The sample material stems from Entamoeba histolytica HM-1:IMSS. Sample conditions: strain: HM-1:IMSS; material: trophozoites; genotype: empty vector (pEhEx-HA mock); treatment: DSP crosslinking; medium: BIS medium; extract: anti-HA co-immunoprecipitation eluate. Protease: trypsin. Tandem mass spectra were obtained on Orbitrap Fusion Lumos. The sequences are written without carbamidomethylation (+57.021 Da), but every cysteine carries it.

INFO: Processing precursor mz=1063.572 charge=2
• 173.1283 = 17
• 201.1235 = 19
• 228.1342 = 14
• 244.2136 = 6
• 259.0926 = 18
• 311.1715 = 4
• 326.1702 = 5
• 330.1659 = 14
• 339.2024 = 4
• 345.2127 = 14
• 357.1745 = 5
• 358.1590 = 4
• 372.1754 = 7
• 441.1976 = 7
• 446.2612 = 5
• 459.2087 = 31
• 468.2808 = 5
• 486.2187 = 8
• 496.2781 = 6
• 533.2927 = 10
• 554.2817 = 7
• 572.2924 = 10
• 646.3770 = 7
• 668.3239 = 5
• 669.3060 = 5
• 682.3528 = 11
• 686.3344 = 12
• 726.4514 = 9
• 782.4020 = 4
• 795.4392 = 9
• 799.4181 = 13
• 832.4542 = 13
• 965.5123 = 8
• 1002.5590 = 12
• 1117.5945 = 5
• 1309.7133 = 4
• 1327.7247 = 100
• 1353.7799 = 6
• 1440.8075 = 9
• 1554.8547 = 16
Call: TVEEINIPIDGIWISTPTK [near certain]
Modified residues: none
Monoisotopic mass: 2125.1307 Da
Intensity explained: 88%
Cleavages seen: 13 of 18
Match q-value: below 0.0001
Protein: Oxidoreductase, putative (EHI_125740, C4LVW1)
Organism: Entamoeba histolytica
Neutral mass: 2125.129 Da
Residues whose order the peaks leave open: T1-V2, P8-I9, G11-I12, P17-K19
Matched peaks: 345.2127 is y3, 446.2612 is y4, 533.2927 is y5, 646.3770 is y6, 832.4542 is y7, 1002.5590 is y9, 1117.5945 is y10, 1327.7247 is y12, 1440.8075 is y13, 1554.8547 is y14, 201.1235 is b2, 330.1659 is b3, 459.2087 is b4, 572.2924 is b5, 686.3344 is b6, 799.4181 is b7, 1309.7133 is y12-H2O, 441.1976 is b4-H2O, 554.2817 is b5-H2O, 668.3239 is b6-H2O, 669.3060 is b6-NH3, 173.1283 is a2, 228.1342 is int. IN, 259.0926 is int. EE, 326.1702 is int. PID, 357.1745 is int. EIN, 358.1590 is int. VEE, 372.1754 is int. EEI, 486.2187 is int. EEIN, 496.2781 is int. PIDGI, 682.3528 is int. PIDGIW